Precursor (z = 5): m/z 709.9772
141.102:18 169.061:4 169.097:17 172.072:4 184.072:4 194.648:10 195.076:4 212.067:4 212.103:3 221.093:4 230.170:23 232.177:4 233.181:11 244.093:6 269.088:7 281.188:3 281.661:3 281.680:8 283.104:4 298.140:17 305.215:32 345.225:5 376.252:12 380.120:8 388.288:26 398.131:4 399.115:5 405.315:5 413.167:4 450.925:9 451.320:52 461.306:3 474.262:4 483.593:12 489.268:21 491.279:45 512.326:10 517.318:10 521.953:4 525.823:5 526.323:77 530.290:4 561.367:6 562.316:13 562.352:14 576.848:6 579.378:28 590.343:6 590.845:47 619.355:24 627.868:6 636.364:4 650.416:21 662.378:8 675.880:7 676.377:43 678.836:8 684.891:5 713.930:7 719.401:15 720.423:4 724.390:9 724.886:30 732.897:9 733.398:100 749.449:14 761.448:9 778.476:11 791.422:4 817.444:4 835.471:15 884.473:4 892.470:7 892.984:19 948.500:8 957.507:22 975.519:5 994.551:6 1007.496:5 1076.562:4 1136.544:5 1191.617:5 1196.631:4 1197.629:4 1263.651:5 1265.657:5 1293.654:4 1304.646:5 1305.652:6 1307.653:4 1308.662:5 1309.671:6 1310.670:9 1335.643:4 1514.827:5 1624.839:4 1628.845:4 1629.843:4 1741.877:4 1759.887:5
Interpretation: [TMTpro]-ADAGK[TMTpro]EGNNPAENGDAK[TMTpro]TDQAQK[TMTpro]
Estimated confidence: 99%
Modified residues: a TMTpro tag on the N-terminus, a TMTpro tag on K5, a TMTpro tag on K17 and a TMTpro tag on K23
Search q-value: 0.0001
Observed mass: 3544.850 Da
Stretches of unproven order: G4-K5, P10-A11, E12-N13, G14-D15, T18-D19
What each peak is:
ion	m/z
internal PA-CO	141.102
internal PA	169.097
internal GN	172.072
internal NP	212.103
internal EN	244.093
y2-NH3++	281.680
internal PAE	298.140
whole tag	305.215
b1	376.252
y1	451.320
y6-NH3++	489.268
b2	491.279
b5-H2O++	517.318
b5++	526.323
y2-H2O	561.367
b3	562.316
y2-NH3	562.352
y2	579.378
b6++	590.845
b7++	619.355
y3	650.416
b8++	676.377
y7++	713.930
internal DAK[TMTpro]T	720.423
b9-H2O++	724.390
b9-NH3++	724.886
b9++	733.398
y8++	749.449
y4-NH3	761.448
y4	778.476
b11++	817.444
y10++	835.471
y12-NH3++	948.500
y6	994.551

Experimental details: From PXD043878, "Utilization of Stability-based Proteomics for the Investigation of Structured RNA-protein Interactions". The sample was taken from Homo sapiens. enzyme=trypsin. The spectra come from Orbitrap Exploris 480, and fragmentation was by HCD.